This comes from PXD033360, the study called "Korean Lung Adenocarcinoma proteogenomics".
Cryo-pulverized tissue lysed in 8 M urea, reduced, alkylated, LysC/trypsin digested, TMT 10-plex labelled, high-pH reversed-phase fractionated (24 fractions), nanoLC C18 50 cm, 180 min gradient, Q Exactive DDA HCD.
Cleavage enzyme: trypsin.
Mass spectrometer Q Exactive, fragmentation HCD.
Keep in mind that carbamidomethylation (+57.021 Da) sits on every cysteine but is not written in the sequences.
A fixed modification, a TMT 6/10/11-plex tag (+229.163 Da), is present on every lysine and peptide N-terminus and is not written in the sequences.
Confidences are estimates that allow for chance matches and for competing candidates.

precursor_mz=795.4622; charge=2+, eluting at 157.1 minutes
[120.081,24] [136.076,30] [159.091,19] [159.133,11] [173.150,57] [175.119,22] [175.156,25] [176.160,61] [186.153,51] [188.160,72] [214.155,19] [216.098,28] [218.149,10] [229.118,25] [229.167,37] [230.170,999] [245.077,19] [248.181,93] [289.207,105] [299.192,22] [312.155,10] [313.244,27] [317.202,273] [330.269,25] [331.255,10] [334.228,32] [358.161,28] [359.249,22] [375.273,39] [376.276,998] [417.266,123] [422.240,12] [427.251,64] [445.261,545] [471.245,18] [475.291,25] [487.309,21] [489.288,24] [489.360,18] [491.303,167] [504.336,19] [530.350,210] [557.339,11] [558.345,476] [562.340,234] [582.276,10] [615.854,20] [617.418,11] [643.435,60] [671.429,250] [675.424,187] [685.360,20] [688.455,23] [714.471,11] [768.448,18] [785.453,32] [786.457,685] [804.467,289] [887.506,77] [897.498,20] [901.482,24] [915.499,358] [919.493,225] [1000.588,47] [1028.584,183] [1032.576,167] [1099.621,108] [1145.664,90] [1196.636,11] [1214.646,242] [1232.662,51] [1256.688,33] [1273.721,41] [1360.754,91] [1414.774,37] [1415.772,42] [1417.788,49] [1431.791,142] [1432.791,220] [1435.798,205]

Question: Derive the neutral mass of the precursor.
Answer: Using (m/z − 1.00728) × 2, the mass is 1588.910 Da.

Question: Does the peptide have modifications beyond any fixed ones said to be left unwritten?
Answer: No, nothing to report.

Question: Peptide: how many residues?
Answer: Residues: 10.

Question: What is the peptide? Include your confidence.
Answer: SQLIDELADK 0.99

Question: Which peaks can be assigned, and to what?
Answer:
m/z 230.170: whole tag
m/z 376.276: y1
m/z 786.457: b5
m/z 445.261: b2
m/z 558.345: b3
m/z 915.499: b6
m/z 804.467: y5
m/z 317.202: b1
m/z 671.429: b4
m/z 1214.646: b9
m/z 562.340: y3
m/z 919.493: y6
m/z 530.350: a3
m/z 675.424: y4
m/z 1028.584: b7
m/z 491.303: y2
m/z 1032.576: y7
m/z 417.266: a2
m/z 1099.621: b8
m/z 289.207: a1
m/z 1145.664: y8
m/z 887.506: a6
m/z 427.251: b2-H2O
m/z 643.435: a4
m/z 1000.588: a7
m/z 1273.721: y9
m/z 1256.688: y9-NH3
m/z 358.161: internal IDE
m/z 229.118: internal ID
m/z 901.482: y6-H2O
m/z 359.249: y1-NH3
m/z 245.077: internal DE
m/z 471.245: internal LIDE
m/z 768.448: b5-H2O
m/z 1196.636: b9-H2O

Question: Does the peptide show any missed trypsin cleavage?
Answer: None.